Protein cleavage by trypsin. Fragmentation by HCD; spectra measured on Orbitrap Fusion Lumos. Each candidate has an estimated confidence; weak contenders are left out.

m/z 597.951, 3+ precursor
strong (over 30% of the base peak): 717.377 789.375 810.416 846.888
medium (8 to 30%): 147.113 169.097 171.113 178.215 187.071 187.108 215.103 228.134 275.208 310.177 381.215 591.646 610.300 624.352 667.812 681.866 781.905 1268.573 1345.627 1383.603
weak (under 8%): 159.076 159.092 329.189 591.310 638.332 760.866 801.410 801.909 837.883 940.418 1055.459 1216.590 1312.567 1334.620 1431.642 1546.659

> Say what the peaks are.
147.113 → y1 +K
310.177 → y2 +Y
381.215 → y3 +A
638.332 → y5 +WA
610.300 → y9^2
1334.620 → y10 +D
667.812 → y10^2
760.866 → y12^2 +SV
789.375 → y13^2 +G
846.888 → y14^2 +D
215.103 → b2 +VD
837.883 → y14-18^2
187.108 → a2
159.092 → immonium W

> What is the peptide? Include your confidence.
* VDGSVDFYRDWAAYK (confidence 0.99)

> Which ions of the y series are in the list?
y1, y2, y3, y5, y9, y10, y12, y13 and y14.

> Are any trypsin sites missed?
1: after R9.

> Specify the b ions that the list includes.
b2.

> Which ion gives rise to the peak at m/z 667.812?
The peak at m/z 667.812 belongs to y10^2, i.e. the last 10 residues (DFYRDWAAYK), charge 2+.